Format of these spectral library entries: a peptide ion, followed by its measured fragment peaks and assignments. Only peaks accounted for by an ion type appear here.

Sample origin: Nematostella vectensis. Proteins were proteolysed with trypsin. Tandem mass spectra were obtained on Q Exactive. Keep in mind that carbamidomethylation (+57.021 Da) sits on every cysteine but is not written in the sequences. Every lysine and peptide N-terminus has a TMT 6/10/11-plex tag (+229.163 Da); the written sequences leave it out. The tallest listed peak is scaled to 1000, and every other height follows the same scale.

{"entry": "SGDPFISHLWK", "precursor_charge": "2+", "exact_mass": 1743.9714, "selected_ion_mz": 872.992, "MZ": [110.071, 225.098, 230.170, 245.128, 289.207, 317.201, 338.181, 374.223, 376.275, 471.240, 489.250, 526.771, 562.354, 582.302, 586.302, 592.317, 675.437, 695.386, 705.375, 733.370, 812.496, 818.459, 846.453, 899.528, 915.476, 933.486, 1012.613, 1042.550, 1052.536, 1070.544, 1155.634, 1183.629, 1238.724, 1256.732, 1369.709], "I": [104, 23, 337, 30, 23, 59, 40, 33, 257, 19, 1000, 20, 340, 47, 24, 21, 182, 70, 57, 123, 109, 58, 102, 165, 38, 103, 48, 41, 33, 128, 21, 68, 19, 396, 22], "assignment": ["imm H", "internal SH", "cleaved tag", "internal PF", "a1", "b1", "internal ISH", "b2", "y1", "b3-H2O", "b3", "b8-H2O++", "y2", "internal PFISH", "b4", "b9++", "y3", "internal PFISHL", "a5", "b5", "y4", "a6", "b6", "y5", "b7-H2O", "b7", "y6", "a8", "b8-H2O", "b8", "a9", "b9", "y8-H2O", "y8", "b10"]}
Estimated confidence: high

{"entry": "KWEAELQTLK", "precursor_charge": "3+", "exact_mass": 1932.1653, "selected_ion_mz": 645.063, "MZ": [101.071, 159.091, 230.170, 242.149, 376.275, 489.359, 559.432, 587.427, 590.406, 639.057, 700.455, 718.464, 745.510, 773.505, 831.548, 874.554, 902.548, 945.590, 960.590, 973.585, 1031.628, 1074.632, 1102.627, 1160.667, 1187.715, 1215.711, 1315.773, 1343.767, 1346.748, 1426.804, 1444.815, 1557.899], "I": [63, 28, 499, 35, 461, 282, 106, 198, 403, 112, 87, 213, 83, 74, 144, 156, 508, 103, 57, 269, 78, 350, 1000, 27, 115, 335, 77, 333, 39, 113, 110, 26], "assignment": ["imm Q", "imm W", "cleaved tag", "internal LQ", "y1", "y2", "a1", "b1", "y3", "precursor-H2O+++", "y4-H2O", "y4", "a2", "b2", "y5", "a3", "b3", "a4", "y6", "b4", "y7", "a5", "b5", "y8", "a6", "b6", "a7", "b7", "y9", "b8-H2O", "b8", "b9"]}
Estimated confidence: high

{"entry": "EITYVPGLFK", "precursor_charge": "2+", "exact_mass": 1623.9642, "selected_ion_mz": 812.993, "MZ": [102.055, 120.081, 136.075, 230.170, 268.166, 331.217, 359.212, 376.275, 444.301, 472.296, 523.343, 545.349, 555.332, 573.343, 636.430, 693.448, 708.412, 718.395, 736.406, 790.500, 803.984, 807.484, 835.474, 889.570, 1052.631, 1153.682, 1266.773], "I": [75, 177, 96, 726, 30, 125, 388, 473, 71, 203, 139, 38, 46, 269, 31, 67, 122, 127, 424, 1000, 33, 77, 401, 119, 65, 73, 49], "assignment": ["imm E", "imm F", "imm Y", "cleaved tag", "internal PGL", "a1", "b1", "y1", "a2", "b2", "y2", "a3", "b3-H2O", "b3", "y3", "y4", "a4", "b4-H2O", "b4", "y5", "precursor-H2O++", "a5", "b5", "y6", "y7", "y8", "y9"]}
Estimated confidence: high

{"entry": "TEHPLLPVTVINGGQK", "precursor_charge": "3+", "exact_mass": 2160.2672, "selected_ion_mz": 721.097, "MZ": [110.071, 169.133, 172.071, 173.128, 183.148, 197.128, 201.122, 211.143, 228.133, 230.169, 310.211, 324.227, 331.216, 376.274, 397.243, 460.258, 504.332, 510.328, 561.353, 569.322, 597.317, 618.374, 666.374, 694.369, 715.389, 732.416, 779.458, 807.452, 828.473, 845.500, 892.541, 920.536, 944.567, 1017.589, 1028.590, 1045.616, 1088.662, 1116.657, 1144.683, 1199.693, 1217.703, 1224.711, 1241.736, 1298.760, 1316.770], "I": [45, 228, 24, 58, 146, 167, 81, 136, 21, 229, 18, 43, 28, 266, 99, 182, 87, 25, 151, 120, 722, 382, 21, 283, 98, 538, 848, 907, 53, 278, 198, 1000, 74, 77, 27, 101, 41, 96, 19, 316, 51, 40, 97, 49, 24], "assignment": ["imm H", "internal PV-CO", "internal NG", "internal VT-CO", "internal PL-CO", "internal PV", "internal VT", "internal PL", "internal IN", "cleaved tag", "internal LPV", "internal PLL", "b1", "y1", "internal PVTV", "b2", "y2", "internal PVTVI", "y3", "a3", "b3", "y4", "a4", "b4", "y5-NH3", "y5", "a5", "b5", "y6-NH3", "y6", "a6", "b6", "y7", "b7", "y8-NH3", "y8", "a8", "b8", "y9", "b9-H2O", "b9", "y10-NH3", "y10", "b10-H2O", "b10"]}
Estimated confidence: high

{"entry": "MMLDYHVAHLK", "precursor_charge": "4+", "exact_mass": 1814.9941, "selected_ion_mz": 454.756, "MZ": [104.053, 110.071, 136.075, 181.108, 209.102, 209.139, 223.154, 230.169, 237.133, 245.183, 251.149, 273.133, 301.128, 308.170, 322.186, 333.214, 361.209, 376.274, 400.196, 416.155, 445.228, 464.255, 471.234, 489.357, 492.249, 515.222, 577.336, 605.332, 626.415, 697.452, 720.358, 796.520, 855.425, 883.421, 933.579, 992.485, 1020.479, 1096.642, 1119.546, 1190.582], "I": [81, 1000, 368, 50, 42, 110, 18, 285, 78, 13, 22, 30, 89, 66, 14, 54, 254, 463, 32, 78, 52, 42, 14, 306, 257, 13, 13, 69, 218, 175, 343, 93, 18, 130, 154, 43, 143, 47, 45, 41], "assignment": ["imm M", "imm H", "imm Y", "internal AH-CO", "internal AH", "internal HV-CO", "internal HL-CO", "cleaved tag", "internal HV", "y2++", "internal HL", "internal YH-CO", "internal YH", "internal HVA", "internal AHL", "a1", "b1", "y1", "internal YHV", "internal DYH", "internal HVAH", "a2", "internal YHVA", "y2", "b2", "internal DYHV", "a3", "b3", "y3", "y4", "b4", "y5", "a5", "b5", "y6", "a6", "b6", "y7", "b7", "b8"]}
Estimated confidence: high

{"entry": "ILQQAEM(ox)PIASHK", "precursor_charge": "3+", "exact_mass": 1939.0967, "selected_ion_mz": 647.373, "MZ": [101.071, 102.055, 110.071, 183.148, 201.086, 211.143, 225.097, 230.169, 245.094, 259.074, 277.084, 282.180, 315.258, 329.144, 343.253, 348.120, 376.274, 456.337, 513.333, 582.352, 584.395, 600.364, 653.391, 671.401, 684.458, 712.453, 783.489, 881.538, 912.532, 964.574], "I": [212, 158, 269, 618, 120, 142, 47, 732, 39, 58, 114, 85, 88, 40, 210, 45, 695, 300, 768, 64, 712, 727, 53, 1000, 73, 847, 672, 263, 82, 126], "assignment": ["imm Q", "imm E", "imm H", "internal PI-CO", "internal AE", "internal PI", "internal SH", "cleaved tag", "internal M(ox)P", "internal EM(ox)-H2O", "internal EM(ox)", "internal PIA", "a1", "internal QAE", "b1", "internal AEM(ox)", "y1", "b2", "y2", "y3-H2O", "b3", "y3", "y4-H2O", "y4", "a4", "b4", "b5", "y6", "b6", "y7-CH4SO"]}
Estimated confidence: high